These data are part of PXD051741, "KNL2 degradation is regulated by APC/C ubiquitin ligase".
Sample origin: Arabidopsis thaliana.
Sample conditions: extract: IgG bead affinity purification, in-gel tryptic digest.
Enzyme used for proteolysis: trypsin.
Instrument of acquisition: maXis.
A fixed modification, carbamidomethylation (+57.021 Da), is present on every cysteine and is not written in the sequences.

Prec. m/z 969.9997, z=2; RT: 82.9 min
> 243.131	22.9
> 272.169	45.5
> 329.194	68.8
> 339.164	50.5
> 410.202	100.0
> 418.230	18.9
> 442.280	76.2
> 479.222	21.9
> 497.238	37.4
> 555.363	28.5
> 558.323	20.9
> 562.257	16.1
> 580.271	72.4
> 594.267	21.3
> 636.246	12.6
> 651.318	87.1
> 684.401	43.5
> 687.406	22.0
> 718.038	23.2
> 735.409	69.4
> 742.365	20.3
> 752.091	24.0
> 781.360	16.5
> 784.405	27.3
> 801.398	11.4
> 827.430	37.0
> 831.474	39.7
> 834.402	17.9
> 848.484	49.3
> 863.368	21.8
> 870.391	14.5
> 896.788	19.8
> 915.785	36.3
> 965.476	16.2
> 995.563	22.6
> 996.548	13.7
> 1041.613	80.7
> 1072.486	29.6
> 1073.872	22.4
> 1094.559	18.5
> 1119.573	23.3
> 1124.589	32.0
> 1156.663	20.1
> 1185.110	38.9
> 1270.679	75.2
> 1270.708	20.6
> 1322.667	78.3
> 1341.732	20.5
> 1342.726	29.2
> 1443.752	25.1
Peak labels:
- y2, 272.169
- y3, 329.194
- y4, 442.280
- y5, 555.363
- y6, 684.401
- y7, 831.474
- y9, 1041.613
- y11, 1270.679
- y12, 1341.732
- b3, 339.164
- b4, 410.202
- b5, 497.238
- b5-H2O, 479.222
- b6-H2O, 580.271
- b7-H2O, 651.318
- y12 isotope, 1342.726
What it could be:
* [Gln->pyro-Glu]-QINASTADNPLFEILGPR	99%
Theoretical neutral mass: 1937.9847 Da | Error: +0.1 ppm | Intensity explained: 50% | Cleavages seen: 12 of 17 | Residues whose order the peaks leave open: Q1-N3, D8-N9, P10-L11, P17-R18